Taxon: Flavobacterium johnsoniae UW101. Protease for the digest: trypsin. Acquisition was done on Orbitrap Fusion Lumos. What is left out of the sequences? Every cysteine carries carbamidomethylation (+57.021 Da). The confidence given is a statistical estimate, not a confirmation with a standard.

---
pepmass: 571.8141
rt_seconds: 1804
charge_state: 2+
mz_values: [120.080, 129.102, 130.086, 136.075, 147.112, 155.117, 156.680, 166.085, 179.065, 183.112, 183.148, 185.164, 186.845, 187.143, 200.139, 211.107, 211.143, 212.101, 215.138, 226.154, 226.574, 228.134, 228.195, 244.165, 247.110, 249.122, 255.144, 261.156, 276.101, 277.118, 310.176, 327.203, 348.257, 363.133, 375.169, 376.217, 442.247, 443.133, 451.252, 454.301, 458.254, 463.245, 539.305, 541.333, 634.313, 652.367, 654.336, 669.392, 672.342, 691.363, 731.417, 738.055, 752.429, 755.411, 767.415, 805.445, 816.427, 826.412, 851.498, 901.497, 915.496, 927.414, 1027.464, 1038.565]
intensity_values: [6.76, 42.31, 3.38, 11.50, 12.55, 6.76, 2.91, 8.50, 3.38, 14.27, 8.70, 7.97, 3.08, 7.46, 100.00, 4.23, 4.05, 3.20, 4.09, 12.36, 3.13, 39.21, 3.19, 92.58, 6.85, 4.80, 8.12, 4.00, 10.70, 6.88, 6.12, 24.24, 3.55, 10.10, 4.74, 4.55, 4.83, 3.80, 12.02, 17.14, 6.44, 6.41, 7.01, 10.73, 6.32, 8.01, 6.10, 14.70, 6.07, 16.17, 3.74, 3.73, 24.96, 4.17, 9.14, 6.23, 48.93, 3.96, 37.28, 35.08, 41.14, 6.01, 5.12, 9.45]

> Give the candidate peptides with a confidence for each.
NLVM(+15.99)QSPIPK
Confidence: almost certain, 99%
Runners-up: none close

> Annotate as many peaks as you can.
147.112 → y1
244.165 → y2
454.301 → y4
541.333 → y5
669.392 → y6
816.427 → y7
915.496 → y8
458.254 → y8²⁺
228.134 → b2
327.203 → b3
129.102 → y1-H2O
130.086 → y1-NH3
226.154 → y2-H2O
652.367 → y6-NH3
752.429 → y7-CH4SO
851.498 → y8-CH4SO
211.107 → b2-NH3
310.176 → b3-NH3
200.139 → a2
183.148 → int PI-CO
211.143 → int PI
247.110 → int VM(+15.99)
276.101 → int M(+15.99)Q
363.133 → int M(+15.99)QS
375.169 → int VM(+15.99)Q

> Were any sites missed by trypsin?
Zero.

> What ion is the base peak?
The annotation at m/z 200.139 is a2, which stands for the first 2 residues (NL), charge 1+, minus CO.

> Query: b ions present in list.
b2 and b3.